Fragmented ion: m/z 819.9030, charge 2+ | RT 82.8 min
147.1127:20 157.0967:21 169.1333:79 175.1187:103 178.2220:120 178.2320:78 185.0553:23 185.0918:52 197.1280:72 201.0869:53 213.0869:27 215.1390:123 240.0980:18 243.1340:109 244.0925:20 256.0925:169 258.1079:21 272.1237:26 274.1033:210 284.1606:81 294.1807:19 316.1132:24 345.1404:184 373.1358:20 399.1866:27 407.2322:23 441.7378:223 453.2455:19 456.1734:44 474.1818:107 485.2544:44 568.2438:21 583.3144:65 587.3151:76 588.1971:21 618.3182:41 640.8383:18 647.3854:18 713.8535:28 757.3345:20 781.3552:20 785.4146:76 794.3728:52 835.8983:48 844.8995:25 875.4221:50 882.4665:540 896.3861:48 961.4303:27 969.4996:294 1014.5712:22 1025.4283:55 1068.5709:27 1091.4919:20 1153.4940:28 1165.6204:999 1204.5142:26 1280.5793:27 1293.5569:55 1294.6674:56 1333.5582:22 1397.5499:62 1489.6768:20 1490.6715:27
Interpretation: DSAAEPVSPPTPTVDR
Conf.: 0.99
Error: +1.1 ppm | Explained intensity: 72% | Protein: RE1-silencing transcription factor (Rest, Q8VIG1) | Precursor neutral mass: 1637.791 Da
Matched peaks:
| m/z | ion |
|---|---|
| 157.0967 | internal SP-CO |
| 169.1333 | internal PV-CO |
| 175.1187 | y1 |
| 185.0553 | b2-H2O |
| 185.0918 | internal SP |
| 197.1280 | internal PV |
| 201.0869 | internal AE |
| 256.0925 | b3-H2O |
| 272.1237 | internal AAE |
| 274.1033 | b3 |
| 284.1606 | internal PVS |
| 345.1404 | b4 |
| 441.7378 | y8++ |
| 456.1734 | b5-H2O |
| 474.1818 | b5 |
| 485.2544 | y9++ |
| 583.3144 | y11++ |
| 587.3151 | y5 |
| 757.3345 | b8 |
| 785.4146 | y7 |
| 882.4665 | y8 |
| 969.4996 | y9 |
| 1068.5709 | y10 |
| 1165.6204 | y11 |
| 1294.6674 | y12 |

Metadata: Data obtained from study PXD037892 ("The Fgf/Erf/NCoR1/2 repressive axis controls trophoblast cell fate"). Sampled organism(s): Mus musculus. Proteolytic enzyme: trypsin. Fragmentation was done with HCD.